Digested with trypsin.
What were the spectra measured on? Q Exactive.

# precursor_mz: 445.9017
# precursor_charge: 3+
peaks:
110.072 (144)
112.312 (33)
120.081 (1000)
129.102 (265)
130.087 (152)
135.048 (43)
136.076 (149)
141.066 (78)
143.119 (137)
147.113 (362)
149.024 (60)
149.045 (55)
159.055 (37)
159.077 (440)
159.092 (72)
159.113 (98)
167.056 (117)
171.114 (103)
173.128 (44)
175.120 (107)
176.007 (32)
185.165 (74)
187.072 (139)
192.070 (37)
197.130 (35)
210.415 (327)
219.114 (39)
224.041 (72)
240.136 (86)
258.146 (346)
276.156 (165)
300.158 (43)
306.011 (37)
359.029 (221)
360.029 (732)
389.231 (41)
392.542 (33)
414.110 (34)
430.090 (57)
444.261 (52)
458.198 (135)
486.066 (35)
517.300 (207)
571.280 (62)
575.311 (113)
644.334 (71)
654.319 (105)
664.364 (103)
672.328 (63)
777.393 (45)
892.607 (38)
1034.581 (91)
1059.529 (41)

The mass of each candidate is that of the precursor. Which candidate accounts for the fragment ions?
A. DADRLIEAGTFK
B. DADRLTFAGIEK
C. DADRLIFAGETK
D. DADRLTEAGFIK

Answer: B

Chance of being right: 0.99
Labelled peaks: F immonium at 120.08, a2 at 159.08, y1 at 147.11, y2-H2O at 258.15, y1-H2O at 129.10, y5 at 517.30, y2 at 276.16, y1-NH3 at 130.09, b2 at 187.07, internal-GI-CO at 143.12, b4 at 458.20, y10++ at 575.31, b6-H2O at 654.32, internal-GI at 171.11, y6 at 664.36, y9 at 1034.58, a6 at 644.33, b6 at 672.33, b5 at 571.28, internal-FA at 219.11